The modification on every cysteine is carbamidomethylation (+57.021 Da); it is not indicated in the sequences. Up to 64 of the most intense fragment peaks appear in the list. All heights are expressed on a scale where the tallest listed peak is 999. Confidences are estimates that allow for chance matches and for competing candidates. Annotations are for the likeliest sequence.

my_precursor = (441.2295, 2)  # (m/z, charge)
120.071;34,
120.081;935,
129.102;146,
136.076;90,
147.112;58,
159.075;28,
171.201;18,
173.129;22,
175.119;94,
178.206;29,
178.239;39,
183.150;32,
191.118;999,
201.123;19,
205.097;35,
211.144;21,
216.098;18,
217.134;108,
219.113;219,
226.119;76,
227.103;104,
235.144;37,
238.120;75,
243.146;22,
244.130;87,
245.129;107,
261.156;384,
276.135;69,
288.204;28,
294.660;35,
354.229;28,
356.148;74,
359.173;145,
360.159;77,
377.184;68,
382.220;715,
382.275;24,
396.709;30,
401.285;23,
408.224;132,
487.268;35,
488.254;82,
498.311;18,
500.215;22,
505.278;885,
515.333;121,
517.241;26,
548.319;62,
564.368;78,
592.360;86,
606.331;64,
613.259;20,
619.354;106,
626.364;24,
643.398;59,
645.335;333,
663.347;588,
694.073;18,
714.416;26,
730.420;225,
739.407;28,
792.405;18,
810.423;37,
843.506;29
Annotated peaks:
147.112 y(1) +K
261.156 y(2) +N
408.224 y(3) +F
505.278 y(4) +P
606.331 y(5) +T
663.347 y(6) +G
810.423 y(7) +F
219.113 b(2) +AF
276.135 b(3) +G
377.184 b(4) +T
129.102 y(1)-18
243.146 y(2)-18
244.130 y(2)-17
487.268 y(4)-18
488.254 y(4)-17
294.660 y(5)-18^2+
645.335 y(6)-18
792.405 y(7)-18
396.709 y(7)-18^2+
359.173 b(4)-18
191.118 a(2)
159.075 int. GT
205.097 int. FG
217.134 int. PF-28
245.129 int. PF
120.081 imm(F)
Ranked matches: {"AFGTPFNK": "99%"}
Explained intensity: 68%
Bond coverage: 7 of 7
Precursor neutral mass: 880.444 Da

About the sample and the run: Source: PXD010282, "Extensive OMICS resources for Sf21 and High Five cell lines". Species listed for the study: Spodoptera frugiperda and Trichoplusia ni. Experimental condition: strain: High Five; material: cells; extract: tryptic peptides, high pH reversed-phase prefractionated; method: MaxQuant Andromeda peak list, HCD FTMS. Digestion was done with trypsin. Note that fragments of known charge are reported as if singly charged.